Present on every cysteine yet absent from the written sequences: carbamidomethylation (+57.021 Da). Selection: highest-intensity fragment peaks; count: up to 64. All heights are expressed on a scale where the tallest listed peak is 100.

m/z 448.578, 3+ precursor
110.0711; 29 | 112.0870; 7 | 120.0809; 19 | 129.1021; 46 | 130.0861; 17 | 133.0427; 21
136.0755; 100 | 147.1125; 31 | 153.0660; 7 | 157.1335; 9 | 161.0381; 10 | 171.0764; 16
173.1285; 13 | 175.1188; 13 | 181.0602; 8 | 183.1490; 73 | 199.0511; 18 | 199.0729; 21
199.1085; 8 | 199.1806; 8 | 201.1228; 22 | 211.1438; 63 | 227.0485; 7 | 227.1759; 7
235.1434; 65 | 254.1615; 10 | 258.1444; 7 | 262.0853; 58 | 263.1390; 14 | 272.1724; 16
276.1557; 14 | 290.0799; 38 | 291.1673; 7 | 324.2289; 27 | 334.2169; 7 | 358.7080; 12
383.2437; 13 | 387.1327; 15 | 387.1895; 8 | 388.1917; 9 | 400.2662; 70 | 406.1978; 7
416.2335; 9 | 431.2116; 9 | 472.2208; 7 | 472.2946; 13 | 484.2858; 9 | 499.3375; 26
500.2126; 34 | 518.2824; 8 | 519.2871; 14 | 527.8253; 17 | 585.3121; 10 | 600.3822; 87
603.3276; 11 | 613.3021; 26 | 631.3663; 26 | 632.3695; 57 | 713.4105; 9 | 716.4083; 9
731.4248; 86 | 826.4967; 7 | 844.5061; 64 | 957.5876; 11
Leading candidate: CEPIIMTVPRK
Assignment confidence: very strong
Modified residues: only the fixed ones
Intensity explained: 60%
Backbone bonds with an ion: 8 of 10
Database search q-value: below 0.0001
Precursor neutral mass: 1342.712 Da
Fragment ions:
112.0870	immonium R-NH3
129.1021	y1-H2O
130.0861	y1-NH3
133.0427	a1
147.1125	y1
173.1285	internal TV-CO
183.1490	internal PI-CO
199.1806	internal II-CO
201.1228	internal TV
211.1438	internal PI
227.1759	internal II
254.1615	internal PR
262.0853	a2
290.0799	b2
324.2289	internal PII
383.2437	y3-NH3
387.1327	b3
400.2662	y3
472.2208	a4
499.3375	y4
500.2126	b4
527.8253	y9++
600.3822	y5
613.3021	b5
713.4105	y6-H2O
731.4248	y6
826.4967	y7-H2O
844.5061	y7
957.5876	y8

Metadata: Species listed for the study: Homo sapiens and Mus musculus. Peptides were generated by digestion with trypsin. Note that fragmentation was by HCD.